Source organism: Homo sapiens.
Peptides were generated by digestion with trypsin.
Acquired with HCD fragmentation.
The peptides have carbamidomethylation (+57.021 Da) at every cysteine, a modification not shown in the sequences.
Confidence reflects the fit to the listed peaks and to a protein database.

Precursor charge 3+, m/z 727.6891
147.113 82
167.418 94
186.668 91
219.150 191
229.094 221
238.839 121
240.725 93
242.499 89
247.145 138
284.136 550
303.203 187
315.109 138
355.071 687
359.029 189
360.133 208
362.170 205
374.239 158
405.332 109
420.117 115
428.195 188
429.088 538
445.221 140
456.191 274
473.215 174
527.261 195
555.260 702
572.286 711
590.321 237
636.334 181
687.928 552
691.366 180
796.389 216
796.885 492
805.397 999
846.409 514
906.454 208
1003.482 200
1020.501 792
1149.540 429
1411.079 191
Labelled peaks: {"147.113": "y1+", "219.150": "int(VF-CO)", "229.094": "b3+", "247.145": "int(VF)", "303.203": "y3+", "360.133": "b4+", "362.170": "int(FVD)", "374.239": "y4+", "445.221": "y9-NH3++", "456.191": "b5-NH3+", "473.215": "b5+", "555.260": "b6-NH3+", "572.286": "b6+", "590.321": "y6+", "691.366": "y7+", "796.389": "y15-H2O++", "796.885": "y15-NH3++", "805.397": "y8+", "846.409": "y16-NH3++", "906.454": "y9+", "1003.482": "y10-NH3+", "1020.501": "y10+", "1149.540": "y11+"}
Likeliest peptide: GGNMLVFVDVENTNTSEAGVK - very strong
Theoretical neutral mass: 2180.0419 Da
Matched intensity: 65%
Backbone bonds with an ion: 13 of 20
Source protein: Trafficking protein particle complex subunit 8 (TRAPPC8, Q9Y2L5)
Protein positions: 1098-1118
Order taken from the database: G1-N3, F7-V10, S16-E17, G19-V20